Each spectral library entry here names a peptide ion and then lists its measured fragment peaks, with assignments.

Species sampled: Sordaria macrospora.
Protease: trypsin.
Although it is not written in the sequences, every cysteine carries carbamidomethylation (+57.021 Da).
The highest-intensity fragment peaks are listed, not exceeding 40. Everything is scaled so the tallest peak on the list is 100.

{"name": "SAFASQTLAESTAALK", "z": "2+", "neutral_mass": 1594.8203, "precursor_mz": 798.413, "mz": [110.071, 120.081, 129.102, 136.076, 141.102, 147.113, 159.077, 169.098, 175.120, 181.098, 187.145, 196.420, 238.119, 254.150, 256.129, 259.165, 306.144, 337.188, 348.121, 399.191, 470.222, 590.353, 597.303, 719.401, 737.405, 790.437, 801.410, 903.514, 980.509, 1004.569, 1013.540, 1014.559, 1066.563, 1083.588, 1109.542, 1126.605, 1132.624, 1198.614, 1219.651, 1241.627], "intensity": [19, 100, 73, 74, 46, 44, 30, 42, 37, 43, 18, 46, 18, 22, 20, 18, 61, 32, 20, 46, 78, 20, 17, 19, 18, 70, 56, 45, 18, 60, 41, 19, 71, 51, 18, 67, 23, 23, 56, 18], "ion": ["", "imm. F", "y1-H2O", "", "", "y1", "b2", "", "", "", "", "", "", "", "", "", "b3", "", "", "", "", "y6", "", "y7", "", "y8", "", "y9", "", "y10", "", "", "", "", "", "", "y11", "", "y12", ""]}
Est. probability: 0.90

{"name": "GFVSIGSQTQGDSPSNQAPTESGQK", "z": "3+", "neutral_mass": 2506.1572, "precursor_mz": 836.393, "mz": [177.102, 196.373, 205.096, 234.108, 299.134, 301.792, 304.165, 332.193, 387.201, 391.196, 419.226, 427.194, 497.710, 523.765, 548.268, 554.246, 564.313, 589.765, 649.311, 682.303, 728.345, 745.364, 746.366, 817.404, 928.422, 946.446, 994.407, 1046.526, 1047.516, 1057.439, 1059.504, 1079.494, 1146.529, 1178.535, 1190.474, 1204.505, 1243.591, 1305.542, 1306.581, 1331.651], "intensity": [9, 6, 13, 4, 4, 4, 5, 4, 5, 6, 12, 7, 8, 8, 5, 7, 5, 6, 10, 18, 6, 22, 100, 42, 6, 3, 4, 55, 10, 6, 4, 4, 8, 4, 5, 5, 18, 6, 10, 3], "ion": ["a2", "", "b2", "", "int PSN", "", "b3", "y3", "", "b4", "y4", "int PSNQ", "", "", "y5", "", "", "", "y6", "", "y7-H2O", "", "y7", "y8", "y9-NH3", "", "", "", "", "", "y10", "", "y11", "", "", "", "y12", "", "", ""]}
Est. probability: 0.99

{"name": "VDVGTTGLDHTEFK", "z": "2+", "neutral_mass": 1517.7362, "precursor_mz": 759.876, "mz": [120.081, 129.102, 147.113, 169.097, 175.119, 186.124, 187.107, 210.024, 215.102, 272.124, 294.181, 319.171, 345.212, 355.161, 524.264, 559.768, 603.790, 644.323, 653.325, 661.327, 710.838, 721.323, 751.371, 776.355, 792.367, 890.436, 907.392, 946.462, 947.468, 1021.472, 1030.489, 1047.505, 1117.519, 1118.532, 1149.561, 1188.579, 1205.579, 1206.580, 1305.655, 1333.667], "intensity": [12, 44, 31, 15, 13, 14, 56, 14, 72, 13, 46, 12, 14, 15, 20, 12, 23, 23, 36, 42, 13, 16, 18, 29, 23, 18, 36, 31, 71, 14, 19, 54, 20, 58, 35, 25, 22, 100, 22, 17], "ion": ["imm. F", "y1-H2O", "y1", "", "", "", "a2", "", "b2", "int DVG", "y2", "", "", "", "", "", "", "", "", "y5", "", "", "", "y6", "", "", "", "y8", "", "", "y9-NH3", "y9", "", "", "", "", "y11", "", "", ""]}
Est. probability: 0.99

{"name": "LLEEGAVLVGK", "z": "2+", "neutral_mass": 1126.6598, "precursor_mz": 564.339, "mz": [84.081, 86.097, 102.055, 120.081, 129.102, 136.075, 147.113, 173.128, 175.118, 199.181, 201.123, 204.134, 215.138, 227.175, 243.133, 258.146, 284.162, 303.202, 369.141, 369.252, 373.207, 416.287, 458.234, 468.210, 515.356, 571.318, 581.296, 585.295, 599.306, 642.358, 643.414, 755.441, 769.435, 770.427, 772.457, 826.478, 883.492, 901.498, 927.466, 1014.569], "intensity": [7, 100, 5, 10, 11, 11, 5, 9, 7, 76, 7, 18, 8, 30, 7, 7, 8, 14, 5, 5, 5, 16, 18, 7, 7, 13, 5, 6, 8, 16, 18, 12, 5, 7, 20, 14, 7, 36, 5, 6], "ion": ["imm. K-NH3", "imm. L/I", "imm. E", "", "y1-H2O", "", "y1", "", "", "a2", "", "y2", "int LE-CO", "b2", "int LE", "", "", "y3", "", "int VLVG", "", "y4", "", "", "y5", "", "", "", "", "", "y7", "", "", "", "y8", "", "y9-H2O", "y9", "", ""]}
Est. probability: 0.99

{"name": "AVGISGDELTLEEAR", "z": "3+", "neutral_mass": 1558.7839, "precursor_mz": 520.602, "mz": [143.118, 145.061, 158.092, 171.113, 173.055, 175.119, 187.144, 215.139, 228.134, 243.134, 245.076, 246.156, 260.088, 301.800, 313.223, 341.219, 375.198, 389.128, 486.229, 502.213, 504.241, 541.222, 559.234, 585.251, 600.295, 617.325, 700.357, 701.346, 711.329, 718.373, 729.343, 773.364, 813.447, 831.454, 925.455, 942.482, 960.505, 1132.544, 1201.557, 1219.587], "intensity": [100, 4, 4, 40, 3, 14, 17, 9, 16, 8, 6, 34, 13, 9, 10, 5, 25, 7, 6, 5, 82, 5, 5, 4, 5, 76, 4, 5, 7, 90, 13, 5, 8, 18, 6, 6, 8, 9, 7, 14], "ion": ["a2", "int SG", "y1-NH3", "b2", "int GD", "y1", "int LT-CO", "int LT", "b3", "int EL", "int DE", "y2", "int SGD", "", "a4", "b4", "y3", "int SGDE", "y4-H2O", "", "y4", "", "", "", "b7", "y5", "y6-H2O", "y6-NH3", "b8-H2O", "y6", "b8", "", "y7-H2O", "y7", "b10-H2O", "y8-H2O", "y8", "y10", "y11-H2O", "y11"]}
Est. probability: 0.99